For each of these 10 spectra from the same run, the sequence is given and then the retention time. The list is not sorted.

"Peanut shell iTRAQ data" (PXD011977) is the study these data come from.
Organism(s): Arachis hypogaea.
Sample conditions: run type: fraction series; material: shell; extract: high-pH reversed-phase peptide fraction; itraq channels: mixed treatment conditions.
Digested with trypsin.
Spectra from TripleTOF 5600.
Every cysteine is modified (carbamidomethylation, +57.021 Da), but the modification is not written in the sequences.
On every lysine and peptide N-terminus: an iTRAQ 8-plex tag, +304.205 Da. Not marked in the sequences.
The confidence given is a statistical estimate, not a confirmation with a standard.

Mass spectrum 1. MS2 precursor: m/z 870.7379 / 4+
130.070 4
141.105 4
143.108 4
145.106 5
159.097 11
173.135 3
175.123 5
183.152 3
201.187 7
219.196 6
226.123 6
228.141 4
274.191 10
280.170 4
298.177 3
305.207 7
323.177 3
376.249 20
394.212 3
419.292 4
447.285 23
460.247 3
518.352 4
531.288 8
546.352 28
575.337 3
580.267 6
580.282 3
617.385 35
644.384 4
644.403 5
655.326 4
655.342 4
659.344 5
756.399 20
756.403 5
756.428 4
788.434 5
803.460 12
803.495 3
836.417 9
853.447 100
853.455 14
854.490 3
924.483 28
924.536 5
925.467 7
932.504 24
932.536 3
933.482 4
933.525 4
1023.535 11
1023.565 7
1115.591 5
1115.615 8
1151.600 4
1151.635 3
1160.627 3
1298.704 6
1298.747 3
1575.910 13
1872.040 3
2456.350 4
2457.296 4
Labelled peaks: 274.191 y2, 460.247 y4, 531.288 y5, 659.344 y6, 756.399 y7, 853.455 y8, 924.483 y9, 1023.565 y10, 1151.600 y11, 376.249 b1, 447.285 b2, 546.352 b3, 617.385 b4, 803.460 b5, 932.504 b6, 1575.910 b9, 1115.615 b15++, 836.417 y8-NH3, 1160.627 y19-NH3++, 419.292 a2, 518.352 a3, 298.177 internal PLS, 580.267 internal PPQAGE, 644.403 internal PNK, 655.326 internal PLSIED
Shortlist: {"AAVAWEPNKPLSIEDVQVAPPQAGEVR": "99%"}
tR = 32.5 min

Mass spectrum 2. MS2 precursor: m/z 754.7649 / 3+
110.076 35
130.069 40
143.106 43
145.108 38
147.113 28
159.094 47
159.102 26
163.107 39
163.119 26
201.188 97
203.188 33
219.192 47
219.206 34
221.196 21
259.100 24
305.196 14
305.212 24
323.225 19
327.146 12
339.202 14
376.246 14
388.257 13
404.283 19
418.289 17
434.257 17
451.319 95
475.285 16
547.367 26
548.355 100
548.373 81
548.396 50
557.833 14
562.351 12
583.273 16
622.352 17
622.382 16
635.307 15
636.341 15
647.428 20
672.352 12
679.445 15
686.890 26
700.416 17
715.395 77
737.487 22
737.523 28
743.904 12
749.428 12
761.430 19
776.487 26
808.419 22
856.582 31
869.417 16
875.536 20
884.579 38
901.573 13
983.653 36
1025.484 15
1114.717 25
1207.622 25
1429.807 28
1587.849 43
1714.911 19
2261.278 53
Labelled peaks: 451.319 y1, 548.373 y2, 647.428 y3, 737.523 b1, 884.579 b2, 983.653 b3, 622.382 b5++, 686.890 b6++, 1429.807 b7, 715.395 b7++, 1714.911 b9, 856.582 a2, 159.094 imm(W), 305.212 tag ion
Shortlist: {"KFVMEEGWVPK": "99%"}
tR = 24.4 min

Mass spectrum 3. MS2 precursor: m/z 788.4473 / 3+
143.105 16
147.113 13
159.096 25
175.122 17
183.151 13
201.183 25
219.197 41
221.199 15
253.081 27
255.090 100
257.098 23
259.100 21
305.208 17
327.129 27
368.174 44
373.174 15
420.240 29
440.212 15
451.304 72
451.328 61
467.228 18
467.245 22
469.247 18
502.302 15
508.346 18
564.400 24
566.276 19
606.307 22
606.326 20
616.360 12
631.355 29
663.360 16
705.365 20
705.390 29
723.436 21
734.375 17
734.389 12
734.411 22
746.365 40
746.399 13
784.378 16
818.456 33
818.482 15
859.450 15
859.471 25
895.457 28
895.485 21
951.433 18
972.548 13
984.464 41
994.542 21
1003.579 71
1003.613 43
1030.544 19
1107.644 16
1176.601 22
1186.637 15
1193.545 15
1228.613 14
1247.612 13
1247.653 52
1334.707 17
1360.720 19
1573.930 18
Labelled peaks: 564.400 y2, 1003.613 y6, 502.302 y6++, 972.548 y14++, 420.240 b1, 606.326 b2, 705.390 b3, 818.482 b4, 1176.601 b7, 1247.653 b8, 1360.720 b9, 1030.544 b6-H2O
Shortlist: {"DWVLTEQALPNDLLK": "99%"}
tR = 43.2 min

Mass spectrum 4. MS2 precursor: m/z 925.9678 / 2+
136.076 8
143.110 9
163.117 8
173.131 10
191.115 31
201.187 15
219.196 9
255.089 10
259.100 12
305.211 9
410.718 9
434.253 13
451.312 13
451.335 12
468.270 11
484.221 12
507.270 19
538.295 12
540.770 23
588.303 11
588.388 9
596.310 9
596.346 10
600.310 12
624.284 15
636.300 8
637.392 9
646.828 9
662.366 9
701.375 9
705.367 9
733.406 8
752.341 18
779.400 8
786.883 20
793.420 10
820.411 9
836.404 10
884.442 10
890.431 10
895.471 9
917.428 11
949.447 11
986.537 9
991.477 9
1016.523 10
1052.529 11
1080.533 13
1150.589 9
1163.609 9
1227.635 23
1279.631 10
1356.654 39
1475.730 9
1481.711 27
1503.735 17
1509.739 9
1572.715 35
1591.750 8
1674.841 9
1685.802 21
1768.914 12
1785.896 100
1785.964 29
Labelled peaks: 624.284 y5, 884.442 y7, 468.270 b1, 596.346 b2, 733.406 b3, 820.411 b4, 1080.533 b6, 540.770 b6++, 1227.635 b7, 1356.654 b8, 1503.735 b9, 949.447 b5-H2O, 1163.609 b7-CH4SO, 1572.715 b10-H2O, 786.883 b10-H2O++, 1685.802 b11-H2O, 1475.730 a9, 917.428 parent-NH3++, 136.076 imm(Y), 305.211 tag ion
Shortlist: {"YQHSM[Oxidation]LFEFSIE": "99%"}
tR = 36.3 min

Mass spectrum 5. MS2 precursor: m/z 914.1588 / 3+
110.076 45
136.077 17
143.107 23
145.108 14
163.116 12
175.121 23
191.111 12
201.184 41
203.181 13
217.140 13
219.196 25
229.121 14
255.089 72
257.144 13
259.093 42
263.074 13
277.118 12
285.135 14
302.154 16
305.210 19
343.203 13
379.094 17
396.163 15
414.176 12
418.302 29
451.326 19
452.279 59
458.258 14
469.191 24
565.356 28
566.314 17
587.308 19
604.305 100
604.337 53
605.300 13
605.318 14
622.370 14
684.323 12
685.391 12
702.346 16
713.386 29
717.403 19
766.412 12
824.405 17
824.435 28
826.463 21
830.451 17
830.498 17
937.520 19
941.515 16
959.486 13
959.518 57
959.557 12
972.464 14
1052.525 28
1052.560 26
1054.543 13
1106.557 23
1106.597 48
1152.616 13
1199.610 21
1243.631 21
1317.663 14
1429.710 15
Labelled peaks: 175.121 y1, 604.305 y6, 717.403 y7, 830.498 y8, 959.518 y9, 1106.597 y10, 1243.631 y11, 452.279 b1, 565.356 b2, 824.435 b5, 937.520 b6, 1052.560 b7, 1199.610 b8, 941.515 y9-H2O, 396.163 internal HFE-H2O, 414.176 internal HFE, 305.210 tag ion
Shortlist: {"FLGSDIDFLGQHFELIPFGAGR": "99%"}
tR = 58.3 min

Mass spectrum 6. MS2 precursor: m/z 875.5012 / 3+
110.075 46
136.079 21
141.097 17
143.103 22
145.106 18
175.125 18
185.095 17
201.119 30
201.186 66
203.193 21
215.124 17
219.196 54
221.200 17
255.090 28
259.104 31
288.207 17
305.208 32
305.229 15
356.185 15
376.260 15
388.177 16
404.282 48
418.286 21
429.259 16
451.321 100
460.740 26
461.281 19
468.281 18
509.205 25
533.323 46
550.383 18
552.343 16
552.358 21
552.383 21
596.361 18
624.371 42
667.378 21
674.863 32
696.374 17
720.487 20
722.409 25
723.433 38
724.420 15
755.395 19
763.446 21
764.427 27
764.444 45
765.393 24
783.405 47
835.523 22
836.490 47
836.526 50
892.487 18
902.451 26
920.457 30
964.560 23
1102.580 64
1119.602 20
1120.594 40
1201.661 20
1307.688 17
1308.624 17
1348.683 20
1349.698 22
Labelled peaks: 451.321 y1, 550.383 y2, 720.487 y4, 835.523 y5, 418.286 b1, 533.323 b2, 696.374 b3, 783.405 b4, 920.457 b5, 460.740 b5++, 1120.594 b7, 1348.683 b9, 674.863 b9++, 765.393 b4-H2O, 902.451 b5-H2O, 1102.580 b7-H2O, 1201.661 b8-H2O, 136.079 imm(Y), 1349.698 b9 isotope
Shortlist: {"LDYSHVTVELQTVDGLVK": "99%"}
tR = 39.0 min

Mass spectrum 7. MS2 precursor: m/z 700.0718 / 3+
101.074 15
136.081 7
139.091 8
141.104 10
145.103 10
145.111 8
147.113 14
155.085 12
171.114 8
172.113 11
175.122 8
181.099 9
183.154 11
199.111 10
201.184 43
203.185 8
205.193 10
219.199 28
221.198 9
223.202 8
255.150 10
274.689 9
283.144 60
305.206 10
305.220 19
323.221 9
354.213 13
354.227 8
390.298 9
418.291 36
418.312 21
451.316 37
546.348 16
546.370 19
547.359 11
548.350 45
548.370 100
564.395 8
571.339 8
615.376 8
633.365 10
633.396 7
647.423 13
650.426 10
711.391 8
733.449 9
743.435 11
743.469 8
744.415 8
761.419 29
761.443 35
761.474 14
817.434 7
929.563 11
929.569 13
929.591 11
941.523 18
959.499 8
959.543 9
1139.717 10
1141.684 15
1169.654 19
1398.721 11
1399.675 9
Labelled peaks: 451.316 y1, 548.370 y2, 274.689 y2++, 929.569 y6, 418.291 b1, 546.348 b2, 761.443 b4, 959.543 b6, 615.376 b3-H2O, 743.435 b4-H2O, 744.415 b4-NH3, 390.298 a1, 733.449 a4
Shortlist: {"LQSQPTPLPGQVPK": "99%"}
tR = 16.0 min

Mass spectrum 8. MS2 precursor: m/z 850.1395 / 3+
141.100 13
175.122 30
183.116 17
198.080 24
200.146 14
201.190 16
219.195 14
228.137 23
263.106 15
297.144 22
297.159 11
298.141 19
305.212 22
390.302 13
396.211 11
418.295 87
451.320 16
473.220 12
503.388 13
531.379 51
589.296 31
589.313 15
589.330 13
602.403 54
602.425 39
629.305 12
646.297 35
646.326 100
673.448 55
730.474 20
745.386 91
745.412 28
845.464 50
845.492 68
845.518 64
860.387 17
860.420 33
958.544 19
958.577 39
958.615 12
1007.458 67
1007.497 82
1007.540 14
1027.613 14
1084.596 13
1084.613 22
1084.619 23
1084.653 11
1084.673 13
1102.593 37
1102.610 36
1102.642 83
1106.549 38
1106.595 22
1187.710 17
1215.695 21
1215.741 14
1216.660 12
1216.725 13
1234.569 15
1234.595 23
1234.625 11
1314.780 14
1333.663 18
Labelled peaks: 175.122 y1, 589.313 y7, 646.326 y8, 745.386 y9, 860.420 y10, 1007.497 y11, 1106.549 y12, 1234.625 y13, 1333.663 y14, 418.295 b1, 531.379 b2, 602.425 b3, 673.448 b4, 730.474 b5, 845.492 b6, 958.577 b7, 1102.642 b9, 1215.741 b10, 1314.780 b11, 629.305 y8-NH3, 1027.613 b8-H2O, 1084.619 b9-H2O, 390.302 a1, 503.388 a2, 305.212 tag ion
Shortlist: {"LLAAGDLSGLVQVFDVGGGSAAAR": "99%"}
tR = 57.5 min

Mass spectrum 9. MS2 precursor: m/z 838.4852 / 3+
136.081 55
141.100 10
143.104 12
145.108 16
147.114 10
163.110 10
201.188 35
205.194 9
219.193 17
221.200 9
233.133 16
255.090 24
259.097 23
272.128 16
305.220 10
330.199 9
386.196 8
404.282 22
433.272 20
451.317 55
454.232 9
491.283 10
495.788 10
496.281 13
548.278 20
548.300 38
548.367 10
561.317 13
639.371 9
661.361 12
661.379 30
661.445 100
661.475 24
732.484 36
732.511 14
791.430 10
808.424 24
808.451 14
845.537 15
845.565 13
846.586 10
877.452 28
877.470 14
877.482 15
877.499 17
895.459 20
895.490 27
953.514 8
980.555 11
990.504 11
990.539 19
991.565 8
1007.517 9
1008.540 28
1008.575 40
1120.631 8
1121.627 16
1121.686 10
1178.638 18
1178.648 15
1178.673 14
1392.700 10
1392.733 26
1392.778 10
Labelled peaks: 451.317 y1, 661.445 y3, 732.484 y4, 845.565 y5, 433.272 b1, 548.300 b2, 661.379 b3, 808.451 b4, 895.490 b5, 1008.575 b6, 1178.673 b8, 1392.778 b10, 791.430 b4-NH3, 877.470 b5-H2O, 990.539 b6-H2O
Shortlist: {"QDLFSLLGVDYIIAPLK": "99%"}
tR = 59.6 min

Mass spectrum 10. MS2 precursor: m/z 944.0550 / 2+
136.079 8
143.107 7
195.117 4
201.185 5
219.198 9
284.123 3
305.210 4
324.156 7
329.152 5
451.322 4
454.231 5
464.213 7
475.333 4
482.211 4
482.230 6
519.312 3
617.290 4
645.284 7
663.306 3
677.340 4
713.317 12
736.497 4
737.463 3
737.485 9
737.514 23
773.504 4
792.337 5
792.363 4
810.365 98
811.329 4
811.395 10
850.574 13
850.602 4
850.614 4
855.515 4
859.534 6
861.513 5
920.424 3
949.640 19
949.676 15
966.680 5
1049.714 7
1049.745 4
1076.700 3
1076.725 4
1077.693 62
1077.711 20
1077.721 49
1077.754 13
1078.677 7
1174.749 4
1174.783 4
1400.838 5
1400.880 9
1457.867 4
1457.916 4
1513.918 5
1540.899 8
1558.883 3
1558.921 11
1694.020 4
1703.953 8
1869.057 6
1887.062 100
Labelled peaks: 329.152 y2, 713.317 y6, 810.365 y7, 737.514 b1, 850.602 b2, 949.676 b3, 1077.721 b4, 1174.783 b5, 1400.880 b7, 1457.916 b8, 1558.921 b9, 861.513 b10++, 792.363 y7-H2O, 920.424 y8-H2O, 284.123 internal PEG, 324.156 internal PPE, 482.230 internal PPEGT, 136.079 imm(Y)
Shortlist: {"KLVQPPEGTYF": "99%"}
tR = 24.8 min